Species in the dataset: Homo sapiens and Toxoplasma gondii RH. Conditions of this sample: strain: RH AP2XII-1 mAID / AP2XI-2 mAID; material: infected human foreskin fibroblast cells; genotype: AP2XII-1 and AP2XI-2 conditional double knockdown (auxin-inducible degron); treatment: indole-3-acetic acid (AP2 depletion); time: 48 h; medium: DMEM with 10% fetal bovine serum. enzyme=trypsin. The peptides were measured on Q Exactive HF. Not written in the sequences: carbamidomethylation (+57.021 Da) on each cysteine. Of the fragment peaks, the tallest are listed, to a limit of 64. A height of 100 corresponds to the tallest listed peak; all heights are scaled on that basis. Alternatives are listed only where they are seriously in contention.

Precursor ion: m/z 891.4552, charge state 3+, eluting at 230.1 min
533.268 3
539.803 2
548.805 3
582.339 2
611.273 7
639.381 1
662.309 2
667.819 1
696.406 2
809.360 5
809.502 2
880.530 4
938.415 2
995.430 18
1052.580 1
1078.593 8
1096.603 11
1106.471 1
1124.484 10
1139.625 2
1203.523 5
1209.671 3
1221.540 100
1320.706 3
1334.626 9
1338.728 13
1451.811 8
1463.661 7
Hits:
1. KPNLSVGLADTLELPEGEFEAETGR [near certain]
Chemical formula: C116H186N30O42; Monoisotopic mass: 2671.3341 Da; Mass error: +3.6 ppm; Cleavages seen: 12 of 24; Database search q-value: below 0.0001; Protein's organism: Toxoplasma gondii; Observed mass: 2671.344 Da
Interpreted peaks: y5 (533.268) | b11-H2O^2+ (539.803) | b11^2+ (548.805) | y11^2+ (611.273) | b6 (639.381) | y6 (662.309) | y12^2+ (667.819) | b7 (696.406) | b9 (880.530) | y8 (938.415) | y9 (995.430) | b11-H2O (1078.593) | b11 (1096.603) | y10-H2O (1106.471) | y10 (1124.484) | y11-H2O (1203.523) | b12 (1209.671) | y11 (1221.540) | b13-H2O (1320.706) | y12 (1334.626) | b13 (1338.728) | b14 (1451.811) | y13 (1463.661)